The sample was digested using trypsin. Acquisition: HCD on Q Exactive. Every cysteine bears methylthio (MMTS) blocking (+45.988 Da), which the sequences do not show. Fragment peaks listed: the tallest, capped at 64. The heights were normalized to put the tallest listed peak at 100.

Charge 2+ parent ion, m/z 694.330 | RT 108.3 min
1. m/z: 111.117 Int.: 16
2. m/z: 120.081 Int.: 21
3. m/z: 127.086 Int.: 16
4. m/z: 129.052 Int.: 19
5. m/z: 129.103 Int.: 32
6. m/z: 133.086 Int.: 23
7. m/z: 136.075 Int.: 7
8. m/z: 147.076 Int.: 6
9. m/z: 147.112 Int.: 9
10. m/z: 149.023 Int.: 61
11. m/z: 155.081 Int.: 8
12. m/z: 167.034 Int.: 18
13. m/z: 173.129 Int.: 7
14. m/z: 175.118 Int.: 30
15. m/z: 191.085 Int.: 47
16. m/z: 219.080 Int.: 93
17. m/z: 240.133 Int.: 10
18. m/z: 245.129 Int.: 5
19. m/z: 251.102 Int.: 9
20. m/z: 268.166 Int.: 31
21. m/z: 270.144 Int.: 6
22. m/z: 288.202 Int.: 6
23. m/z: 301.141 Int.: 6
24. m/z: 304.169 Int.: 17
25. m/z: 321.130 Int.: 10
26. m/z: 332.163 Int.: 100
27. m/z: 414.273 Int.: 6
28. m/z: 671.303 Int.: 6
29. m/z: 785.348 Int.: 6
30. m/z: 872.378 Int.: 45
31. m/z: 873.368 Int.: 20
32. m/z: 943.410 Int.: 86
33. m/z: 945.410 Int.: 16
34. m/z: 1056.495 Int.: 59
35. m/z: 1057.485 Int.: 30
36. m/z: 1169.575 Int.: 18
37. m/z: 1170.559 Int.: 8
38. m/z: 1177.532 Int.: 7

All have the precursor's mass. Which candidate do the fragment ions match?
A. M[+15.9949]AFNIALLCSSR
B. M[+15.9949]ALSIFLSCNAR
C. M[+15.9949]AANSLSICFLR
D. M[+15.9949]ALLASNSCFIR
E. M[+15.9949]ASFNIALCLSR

It's D: M[+15.9949]ALLASNSCFIR. b and y ions with a match: 3 for A, 5 for B, 4 for C, 10 for D and 3 for E.

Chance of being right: 99%
Explained peaks:
  120.081 immonium F
  155.081 b2-CH4SO
  175.118 y1
  191.085 a2
  219.080 b2
  268.166 b3-CH4SO
  288.202 y2
  304.169 a3
  332.163 b3
  671.303 y5
  785.348 y6
  872.378 y7
  943.410 y8
  1056.495 y9
  1169.575 y10